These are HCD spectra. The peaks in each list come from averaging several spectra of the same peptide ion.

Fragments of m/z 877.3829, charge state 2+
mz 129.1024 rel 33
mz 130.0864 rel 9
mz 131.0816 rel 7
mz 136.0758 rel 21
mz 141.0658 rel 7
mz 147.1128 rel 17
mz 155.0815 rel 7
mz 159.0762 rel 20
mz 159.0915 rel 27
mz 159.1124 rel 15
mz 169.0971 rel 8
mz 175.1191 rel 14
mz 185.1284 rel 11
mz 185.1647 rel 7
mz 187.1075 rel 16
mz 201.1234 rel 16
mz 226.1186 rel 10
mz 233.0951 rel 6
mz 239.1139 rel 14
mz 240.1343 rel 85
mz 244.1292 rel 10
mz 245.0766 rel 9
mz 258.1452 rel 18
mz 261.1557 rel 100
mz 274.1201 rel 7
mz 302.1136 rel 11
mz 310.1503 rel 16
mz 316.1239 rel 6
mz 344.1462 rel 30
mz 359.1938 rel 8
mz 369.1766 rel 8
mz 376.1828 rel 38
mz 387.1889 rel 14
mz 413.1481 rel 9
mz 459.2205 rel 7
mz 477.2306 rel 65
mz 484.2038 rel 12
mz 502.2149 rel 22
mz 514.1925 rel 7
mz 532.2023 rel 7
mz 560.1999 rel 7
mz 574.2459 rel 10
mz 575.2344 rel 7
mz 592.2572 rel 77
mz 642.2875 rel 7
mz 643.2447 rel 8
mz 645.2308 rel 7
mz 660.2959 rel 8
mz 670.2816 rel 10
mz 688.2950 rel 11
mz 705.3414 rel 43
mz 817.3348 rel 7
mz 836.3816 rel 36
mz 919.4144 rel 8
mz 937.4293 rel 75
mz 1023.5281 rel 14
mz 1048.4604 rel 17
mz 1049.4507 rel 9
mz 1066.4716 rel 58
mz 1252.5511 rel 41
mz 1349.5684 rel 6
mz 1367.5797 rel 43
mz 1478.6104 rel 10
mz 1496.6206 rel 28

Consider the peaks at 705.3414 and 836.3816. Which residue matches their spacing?
The gap is 131.0402, which matches methionine (M), residue mass 131.0405.

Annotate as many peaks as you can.
* 147.11 = y1 +K
* 261.16 = y2 +N
* 376.18 = y3 +N(deam)
* 477.23 = y4 +T
* 592.26 = y5 +D
* 705.34 = y6 +I
* 836.38 = y7 +M
* 937.43 = y8 +T
* 1066.47 = y9 +E
* 1252.55 = y10 +W
* 1367.58 = y11 +D
* 1496.62 = y12 +E
* 159.08 = b2 +AS
* 258.15 = b3 +V
* 387.19 = b4 +E
* 502.21 = b5 +D
* 688.30 = b6 +W
* 817.33 = b7 +E
* 129.10 = y1-H2O
* 130.09 = y1-NH3
* 244.13 = y2-NH3
* 459.22 = y4-H2O
* 574.25 = y5-H2O
* 575.23 = y5-NH3
* 919.41 = y8-H2O
* 1048.46 = y9-H2O
* 1349.57 = y11-H2O
* 1478.61 = y12-H2O
* 141.07 = b2-H2O
* 240.13 = b3-H2O
* 369.18 = b4-H2O
* 484.20 = b5-H2O
* 670.28 = b6-H2O
* 131.08 = a2
* 359.19 = a4
* 660.30 = a6
* 159.11 = int SV-CO
* 169.10 = int SV-H2O
* 187.11 = int SV
* 233.10 = int TM
* 245.08 = int ED
* 274.12 = int DW-CO
* 302.11 = int DW
* 316.12 = int WE
* 344.15 = int VED
* 532.20 = int DWET
* 560.20 = int EDWE
* 159.09 = immonium W
* 1049.45 = y9-H2O iso1

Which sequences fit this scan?
ASVEDWETMIDTN(deam)NK (0.95)

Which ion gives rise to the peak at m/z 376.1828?
The peak at m/z 376.1828 comes from y3, that is, the last 3 residues (NNK), charge 1+.

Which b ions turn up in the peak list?
b2, b3, b4, b5, b6 and b7.

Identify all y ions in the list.
y1, y2, y3, y4, y5, y6, y7, y8, y9, y10, y11 and y12.

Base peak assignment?
That peak, m/z 261.1557, is y2: the last 2 residues (NK), charge 1+.